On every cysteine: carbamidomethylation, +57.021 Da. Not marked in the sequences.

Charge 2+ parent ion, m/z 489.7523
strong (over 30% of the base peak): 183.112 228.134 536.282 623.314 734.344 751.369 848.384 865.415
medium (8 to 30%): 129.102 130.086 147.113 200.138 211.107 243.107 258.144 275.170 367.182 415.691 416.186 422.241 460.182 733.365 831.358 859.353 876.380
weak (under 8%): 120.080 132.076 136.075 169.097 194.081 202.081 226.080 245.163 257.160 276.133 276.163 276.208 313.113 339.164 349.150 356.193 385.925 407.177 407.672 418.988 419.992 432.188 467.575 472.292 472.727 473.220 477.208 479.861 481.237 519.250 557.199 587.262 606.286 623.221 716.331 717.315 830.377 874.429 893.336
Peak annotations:
y1 +K: 147.11
y2 +Q: 275.17
y3 +F: 422.24
y4 +N: 536.28
y5 +S: 623.31
y6 +Q: 751.37
y7 +N: 865.42
b2 +LN: 228.13
b3 +Q: 356.19
y1-H2O: 129.10
y1-NH3: 130.09
y2-H2O: 257.16
y2-NH3: 258.14
y4-NH3: 519.25
y5-NH3: 606.29
y6-H2O: 733.37
y6-NH3: 734.34
y6-H2O^2: 367.18
y7-NH3: 848.38
b2-NH3: 211.11
b3-NH3: 339.16
a2: 200.14
precursor-NH3^2: 481.24
internal-SN: 202.08
internal-NQ: 243.11
internal-FQ: 276.13
internal-SNF: 349.15
internal-QSNF: 477.21
Imm-F: 120.08
Top hit: LNQSNFQK
P(correct): 0.99
Other contenders: none in contention
Modified residues: none
Backbone bonds with an ion: 7 of 7
Source protein: Multimerin-1 (MMRN1, Q13201)
Taxon: Homo sapiens
Neutral mass: 977.490 Da

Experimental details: This one is from Homo sapiens. Digested with trypsin. The spectra were recorded with HCD fragmentation.